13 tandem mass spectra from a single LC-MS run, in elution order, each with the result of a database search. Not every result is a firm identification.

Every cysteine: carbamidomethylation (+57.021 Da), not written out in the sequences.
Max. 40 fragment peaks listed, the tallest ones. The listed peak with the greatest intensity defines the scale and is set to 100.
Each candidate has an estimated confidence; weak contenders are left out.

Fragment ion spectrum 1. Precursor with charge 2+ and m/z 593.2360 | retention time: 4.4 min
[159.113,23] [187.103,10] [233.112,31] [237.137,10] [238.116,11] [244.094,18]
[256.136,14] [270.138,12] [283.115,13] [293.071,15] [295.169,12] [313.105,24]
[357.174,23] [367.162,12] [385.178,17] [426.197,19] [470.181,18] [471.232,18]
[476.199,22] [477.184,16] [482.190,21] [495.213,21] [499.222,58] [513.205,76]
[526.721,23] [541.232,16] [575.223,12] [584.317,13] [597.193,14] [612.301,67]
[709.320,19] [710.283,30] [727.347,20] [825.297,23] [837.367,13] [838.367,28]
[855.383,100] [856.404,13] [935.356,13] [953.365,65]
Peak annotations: {"a2": 159.113, "y2": 233.112, "internal EN": 244.094, "b4-H3PO4": 385.178, "y4": 476.199, "b5-H3PO4": 499.222, "b5": 597.193, "b6-H3PO4": 612.301, "b6": 710.283, "b7": 825.297, "b8-H3PO4": 855.383, "b8-H2O": 935.356, "b8": 953.365}
Best hit: SVS(ph)ENLDQVD (moderate) / S(ph)VSENLDQVD (very low)
The peaks do not settle the modification site.

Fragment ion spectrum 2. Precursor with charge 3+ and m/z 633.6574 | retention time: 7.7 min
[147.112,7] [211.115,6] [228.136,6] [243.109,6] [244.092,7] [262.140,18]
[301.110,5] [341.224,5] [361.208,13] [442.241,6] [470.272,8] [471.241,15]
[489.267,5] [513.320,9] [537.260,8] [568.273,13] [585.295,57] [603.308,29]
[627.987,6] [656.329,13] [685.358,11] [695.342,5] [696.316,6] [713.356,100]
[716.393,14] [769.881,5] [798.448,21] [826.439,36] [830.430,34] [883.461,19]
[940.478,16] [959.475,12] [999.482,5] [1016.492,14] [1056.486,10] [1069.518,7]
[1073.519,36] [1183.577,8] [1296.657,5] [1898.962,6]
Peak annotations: {"y1": 147.112, "internal NL": 228.136, "internal NQ": 243.109, "internal EN": 244.092, "y2": 262.140, "b3": 341.224, "y3": 361.208, "b9^2+": 442.241, "b4": 470.272, "y8-H2O^2+": 471.241, "y4": 489.267, "y10^2+": 537.260, "b5-NH3": 568.273, "b5": 585.295, "y5": 603.308, "prec-NH3^3+": 627.987, "b6": 656.329, "a7": 685.358, "b7-H2O": 695.342, "b7": 713.356, "y6": 716.393, "b15^2+": 769.881, "a8": 798.448, "b8": 826.439, "y7": 830.430, "b9": 883.461, "b10": 940.478, "y8": 959.475, "y9-NH3": 999.482, "y9": 1016.492, "y10-NH3": 1056.486, "b11": 1069.518, "y10": 1073.519, "b12": 1183.577, "b13": 1296.657, "prec": 1898.962}
Best hit: RALEDAGLGGENLNQVDK (very high)
Molecular formula: C78H131N25O30; Precursor mass error: +0.5 ppm

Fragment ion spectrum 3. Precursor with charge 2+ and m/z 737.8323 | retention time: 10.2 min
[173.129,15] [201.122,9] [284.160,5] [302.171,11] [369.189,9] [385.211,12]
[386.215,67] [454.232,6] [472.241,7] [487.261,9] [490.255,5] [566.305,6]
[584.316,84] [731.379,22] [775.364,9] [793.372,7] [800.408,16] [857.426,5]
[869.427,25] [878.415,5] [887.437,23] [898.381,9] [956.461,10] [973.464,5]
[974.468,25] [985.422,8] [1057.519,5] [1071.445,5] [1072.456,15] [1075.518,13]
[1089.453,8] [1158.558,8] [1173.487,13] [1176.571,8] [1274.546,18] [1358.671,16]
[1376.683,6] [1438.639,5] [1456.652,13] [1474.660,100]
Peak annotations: {"a2": 173.129, "b2": 201.122, "b3-H2O": 284.160, "b3": 302.171, "y4-NH3": 369.189, "b4-H2O": 385.211, "y4": 386.215, "b5-H2O": 472.241, "y5": 487.261, "b5": 490.255, "y6-H2O": 566.305, "y6": 584.316, "y7": 731.379, "b8-H3PO4": 793.372, "y8-H3PO4": 800.408, "y9-H3PO4": 887.437, "y8": 898.381, "y10-H3PO4": 974.468, "y9": 985.422, "b10-H2O": 1071.445, "y10": 1072.456, "y11-H3PO4": 1075.518, "b10": 1089.453, "y11": 1173.487, "y12-H3PO4": 1176.571, "y12": 1274.546, "prec": 1474.660}
Best hit: SLTTSSS(ph)FPTPGGR (very high)
Molecular formula: C59H96N17O25P; Precursor mass error: -0.0 ppm

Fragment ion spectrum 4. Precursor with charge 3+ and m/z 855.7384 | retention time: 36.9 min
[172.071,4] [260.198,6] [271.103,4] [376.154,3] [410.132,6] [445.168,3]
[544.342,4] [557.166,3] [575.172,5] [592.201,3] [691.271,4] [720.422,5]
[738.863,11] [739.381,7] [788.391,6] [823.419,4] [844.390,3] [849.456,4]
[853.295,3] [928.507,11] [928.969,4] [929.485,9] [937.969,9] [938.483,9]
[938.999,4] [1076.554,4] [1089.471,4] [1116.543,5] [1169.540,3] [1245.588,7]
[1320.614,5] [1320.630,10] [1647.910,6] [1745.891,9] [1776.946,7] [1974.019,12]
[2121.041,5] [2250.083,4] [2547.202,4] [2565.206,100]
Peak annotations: {"b2": 172.071, "y2": 260.198, "internal EM(ox)V": 376.154, "b5": 445.168, "y5": 544.342, "b6-NH3": 575.172, "b6": 592.201, "b7": 691.271, "y13^2+": 738.863, "y14^2+": 788.391, "y9": 928.507, "y17-H2O^2+": 928.969, "y17^2+": 937.969, "y20-H3PO4^2+": 1076.554, "y20-H2O^2+": 1116.543, "b12": 1245.588, "y12": 1320.614, "y16-H3PO4": 1647.910, "y16": 1745.891, "y17-H3PO4": 1776.946, "y18": 1974.019, "y19": 2121.041, "y20": 2250.083, "prec": 2565.206}
Best hit: NGGSEM(ox)VEGLVRPQS(ph)PSAENAVLK (very high)
Molecular formula: C103H174N31O41PS; Precursor mass error: -0.3 ppm

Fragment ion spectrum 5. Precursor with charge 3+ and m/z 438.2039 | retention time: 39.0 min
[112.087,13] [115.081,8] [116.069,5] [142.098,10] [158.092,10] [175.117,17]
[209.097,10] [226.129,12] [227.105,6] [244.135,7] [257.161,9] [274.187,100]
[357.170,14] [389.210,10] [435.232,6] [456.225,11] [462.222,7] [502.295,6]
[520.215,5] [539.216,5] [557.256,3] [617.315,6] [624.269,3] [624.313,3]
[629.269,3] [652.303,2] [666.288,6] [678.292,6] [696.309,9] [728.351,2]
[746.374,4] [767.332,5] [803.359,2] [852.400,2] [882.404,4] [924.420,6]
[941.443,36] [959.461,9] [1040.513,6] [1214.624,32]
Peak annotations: {"R-NH3 immonium": 112.087, "y1-NH3": 158.092, "y1": 175.117, "b2-H3PO4": 226.129, "y2-NH3": 257.161, "y2": 274.187, "b6-H3PO4^2+": 357.170, "y3": 389.210, "y4": 502.295, "b8^2+": 520.215, "y5": 617.315, "y6-H2O": 728.351, "y6": 746.374, "b8-H3PO4": 941.443, "b9-H3PO4": 1040.513}
Best hit: RS(ph)SREDLDVR (low) / RSS(ph)REDLDVR (very low)
The peaks do not settle the modification site.

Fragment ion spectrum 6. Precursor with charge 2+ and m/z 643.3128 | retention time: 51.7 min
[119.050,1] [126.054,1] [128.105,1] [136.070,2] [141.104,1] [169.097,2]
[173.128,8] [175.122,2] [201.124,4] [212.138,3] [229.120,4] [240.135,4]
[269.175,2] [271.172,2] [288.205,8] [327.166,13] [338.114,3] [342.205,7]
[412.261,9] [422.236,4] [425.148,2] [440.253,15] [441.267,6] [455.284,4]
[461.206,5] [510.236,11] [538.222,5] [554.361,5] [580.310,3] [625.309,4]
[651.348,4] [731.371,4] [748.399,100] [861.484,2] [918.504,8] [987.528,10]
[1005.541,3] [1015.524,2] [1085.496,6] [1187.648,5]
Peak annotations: {"internal PA-CO": 141.104, "internal PA": 169.097, "a2": 173.128, "y1": 175.122, "b2": 201.124, "y2": 288.205, "b4-H3PO4": 327.166, "internal IS(ph)G": 338.114, "y7-H2O^2+": 422.236, "b4": 425.148, "b5-H3PO4": 440.253, "internal PAYE": 461.206, "a5": 510.236, "b5": 538.222, "y4": 580.310, "y5": 651.348, "y6-NH3": 731.371, "y6": 748.399, "y7": 861.484, "y8": 918.504, "y9-H3PO4": 987.528, "y9": 1085.496}
Best hit: SIS(ph)GLPAYEIR (high)
Molecular formula: C54H89N14O20P; Precursor mass error: -0.4 ppm

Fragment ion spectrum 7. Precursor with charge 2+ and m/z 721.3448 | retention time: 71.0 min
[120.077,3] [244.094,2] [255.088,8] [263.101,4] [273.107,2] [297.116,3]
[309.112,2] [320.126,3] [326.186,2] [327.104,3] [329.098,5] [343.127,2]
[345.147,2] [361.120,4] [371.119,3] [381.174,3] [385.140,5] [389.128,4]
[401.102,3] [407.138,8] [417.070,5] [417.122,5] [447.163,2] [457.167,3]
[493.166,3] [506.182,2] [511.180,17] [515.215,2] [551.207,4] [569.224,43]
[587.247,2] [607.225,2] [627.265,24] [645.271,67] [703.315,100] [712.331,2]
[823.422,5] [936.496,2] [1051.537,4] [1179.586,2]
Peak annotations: {"F immonium": 120.077, "b2": 263.101, "b3": 320.126, "y3": 381.174, "b5": 506.182, "prec-H2O^2+": 712.331, "y7": 823.422, "y8": 936.496, "y9": 1051.537, "y11": 1179.586}
Best hit: FDGADLTEVIM(ox)SK (high)
Molecular formula: C62H100N14O23S; Precursor mass error: -3.9 ppm

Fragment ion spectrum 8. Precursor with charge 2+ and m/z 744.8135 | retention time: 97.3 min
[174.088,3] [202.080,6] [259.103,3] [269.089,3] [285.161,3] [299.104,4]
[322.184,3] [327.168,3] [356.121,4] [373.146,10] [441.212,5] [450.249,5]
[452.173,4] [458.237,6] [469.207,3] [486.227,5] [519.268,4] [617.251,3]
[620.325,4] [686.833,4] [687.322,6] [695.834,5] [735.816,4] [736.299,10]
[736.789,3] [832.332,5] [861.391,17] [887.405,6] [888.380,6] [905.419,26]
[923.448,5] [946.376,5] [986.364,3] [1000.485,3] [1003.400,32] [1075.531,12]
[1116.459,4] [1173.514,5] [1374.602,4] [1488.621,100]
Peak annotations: {"a2": 174.088, "b2": 202.080, "internal SNG": 259.103, "b3-NH3": 299.104, "y2": 322.184, "b4-NH3": 356.121, "b4": 373.146, "y4": 450.249, "a5": 458.237, "b5-NH3": 469.207, "b5": 486.227, "y5-H3PO4": 519.268, "y5": 617.251, "y6-H3PO4": 620.325, "prec-H3PO4^2+": 695.834, "prec-H2O^2+": 735.816, "prec-NH3^2+": 736.299, "y7": 832.332, "y9-H3PO4": 905.419, "y8": 946.376, "y9-NH3": 986.364, "y9": 1003.400, "y11-H3PO4": 1075.531, "y11": 1173.514, "y13": 1374.602, "prec": 1488.621}
Best hit: NSNGIGNNTS(ph)GAFR (very high)
Molecular formula: C56H90N21O25P; Precursor mass error: -2.0 ppm

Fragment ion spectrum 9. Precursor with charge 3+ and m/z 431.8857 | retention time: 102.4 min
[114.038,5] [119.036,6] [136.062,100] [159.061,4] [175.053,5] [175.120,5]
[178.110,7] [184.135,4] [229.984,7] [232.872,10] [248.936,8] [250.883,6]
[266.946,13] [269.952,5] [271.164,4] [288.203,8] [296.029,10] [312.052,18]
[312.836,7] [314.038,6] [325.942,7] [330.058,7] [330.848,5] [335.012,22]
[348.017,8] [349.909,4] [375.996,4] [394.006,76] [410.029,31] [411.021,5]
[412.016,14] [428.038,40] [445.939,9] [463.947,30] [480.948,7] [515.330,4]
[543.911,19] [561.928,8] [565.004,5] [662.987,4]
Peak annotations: {"y1": 175.120, "y2": 288.203, "y4": 515.330}
Best hit: NRS(ph)LNNNLLR (high)
Molecular formula: C49H89N20O19P; Precursor mass error: +0.2 ppm

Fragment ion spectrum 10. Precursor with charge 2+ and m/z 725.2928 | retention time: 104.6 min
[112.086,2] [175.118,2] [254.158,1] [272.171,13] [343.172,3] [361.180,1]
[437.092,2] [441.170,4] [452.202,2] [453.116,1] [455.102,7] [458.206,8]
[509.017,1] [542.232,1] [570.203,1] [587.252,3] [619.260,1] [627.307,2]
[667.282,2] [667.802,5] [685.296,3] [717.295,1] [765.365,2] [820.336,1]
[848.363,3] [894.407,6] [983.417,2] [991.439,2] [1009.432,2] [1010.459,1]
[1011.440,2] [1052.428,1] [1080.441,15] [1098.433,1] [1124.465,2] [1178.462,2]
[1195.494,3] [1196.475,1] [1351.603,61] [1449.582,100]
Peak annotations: {"y1": 175.118, "y2": 272.171, "b3": 343.172, "b4-NH3": 441.170, "b4": 458.206, "b5": 587.252, "b6-NH3": 717.295, "y6-H3PO4": 765.365, "b7": 848.363, "y7-H3PO4": 894.407, "y8-H3PO4": 1009.432, "b8": 1011.440, "b9-H3PO4": 1080.441, "y9-H3PO4": 1124.465, "y10-H3PO4": 1195.494, "prec": 1449.582}
Best hit: RADDEFNYS(ph)PR (very high)
Molecular formula: C58H85N18O24P; Precursor mass error: -0.8 ppm

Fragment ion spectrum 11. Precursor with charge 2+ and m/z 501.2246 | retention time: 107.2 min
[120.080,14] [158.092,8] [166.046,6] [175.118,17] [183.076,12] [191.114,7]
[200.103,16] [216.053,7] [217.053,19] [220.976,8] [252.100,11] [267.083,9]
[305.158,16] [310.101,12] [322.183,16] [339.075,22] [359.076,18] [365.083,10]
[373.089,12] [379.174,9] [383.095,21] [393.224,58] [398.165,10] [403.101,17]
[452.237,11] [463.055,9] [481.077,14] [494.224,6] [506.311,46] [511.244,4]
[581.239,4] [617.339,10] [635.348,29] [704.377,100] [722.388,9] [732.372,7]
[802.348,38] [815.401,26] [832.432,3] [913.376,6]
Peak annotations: {"F immonium": 120.080, "y1-NH3": 158.092, "y1": 175.118, "b2-NH3": 183.076, "b2": 200.103, "y2-NH3": 305.158, "y2": 322.183, "y3": 393.224, "b4-H3PO4": 398.165, "prec-H3PO4^2+": 452.237, "y4": 506.311, "b5-H3PO4": 511.244, "y5-H2O": 617.339, "y5": 635.348, "y6-H3PO4": 704.377, "y6": 802.348, "y7-H3PO4": 832.432, "y7-NH3": 913.376}
Best hit: AQS(ph)EIAFR (very high)
Molecular formula: C40H65N12O16P; Precursor mass error: -3.3 ppm

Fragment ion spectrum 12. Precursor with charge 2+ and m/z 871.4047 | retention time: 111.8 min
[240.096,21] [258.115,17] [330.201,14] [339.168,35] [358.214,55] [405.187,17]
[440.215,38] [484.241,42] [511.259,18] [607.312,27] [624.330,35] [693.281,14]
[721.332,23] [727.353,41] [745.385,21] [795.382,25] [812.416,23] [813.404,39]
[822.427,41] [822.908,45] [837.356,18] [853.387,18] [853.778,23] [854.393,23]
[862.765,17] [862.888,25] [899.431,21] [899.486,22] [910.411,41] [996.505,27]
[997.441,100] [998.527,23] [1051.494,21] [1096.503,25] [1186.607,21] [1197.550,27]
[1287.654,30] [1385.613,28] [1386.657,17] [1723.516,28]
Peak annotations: {"b2-H2O": 240.096, "b2": 258.115, "b3-H2O": 339.168, "y4": 358.214, "b4-H2O": 440.215, "b7-H2O": 727.353, "b7": 745.385, "y9-H3PO4": 812.416, "prec-H3PO4^2+": 822.427, "prec-NH3^2+": 862.888, "y9": 910.411, "y10": 997.441, "y11-H3PO4": 998.527, "y11": 1096.503, "y13-H3PO4": 1186.607, "y12": 1197.550, "y14-H3PO4": 1287.654, "y14": 1385.613}
Best hit: EQVTSTVSSLQGS(ph)PGGK (high)
Molecular formula: C68H117N20O31P; Precursor mass error: +1.0 ppm

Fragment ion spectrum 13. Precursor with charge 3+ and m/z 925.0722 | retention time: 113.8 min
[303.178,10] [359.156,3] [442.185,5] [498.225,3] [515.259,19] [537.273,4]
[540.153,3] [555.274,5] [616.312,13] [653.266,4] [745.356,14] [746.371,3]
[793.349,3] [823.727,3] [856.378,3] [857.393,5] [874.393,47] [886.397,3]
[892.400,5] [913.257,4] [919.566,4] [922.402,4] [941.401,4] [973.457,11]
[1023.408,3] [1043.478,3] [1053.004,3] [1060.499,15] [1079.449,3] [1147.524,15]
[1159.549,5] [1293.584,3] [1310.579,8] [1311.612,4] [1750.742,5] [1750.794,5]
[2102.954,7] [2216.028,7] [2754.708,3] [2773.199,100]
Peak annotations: {"y3": 303.178, "b4-H3PO4": 359.156, "y5-NH3": 498.225, "y5": 515.259, "y6": 616.312, "b6-H2O": 653.266, "y7": 745.356, "y8-H2O": 856.378, "y8": 874.393, "prec-H3PO4^3+": 892.400, "b17-H2O^2+": 941.401, "y9": 973.457, "b9": 1023.408, "y10-NH3": 1043.478, "y10": 1060.499, "b19^2+": 1079.449, "y11": 1147.524, "y12-NH3": 1293.584, "y12": 1310.579, "y16": 1750.794, "y19": 2102.954, "y20": 2216.028, "prec": 2773.199}
Best hit: TSS(ph)TTLSQHPQSQYSSVEETPDGAR (very low) / TS(ph)STTLSQHPQSQYSSVEETPDGAR (very low) / T(ph)SSTTLSQHPQSQYSSVEETPDGAR (very low) / TSST(ph)TLSQHPQSQYSSVEETPDGAR (very low)
The peaks do not settle the modification site.

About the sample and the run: Phosphopeptide analysis by LC-MS/MS on a TripleTOF 5600; identification with Mascot and label-free quantification with Skyline. Conditions of this sample: organism: Physcomitrella patens. The peptides come from proteins digested with trypsin. Spectra from TripleTOF 5600.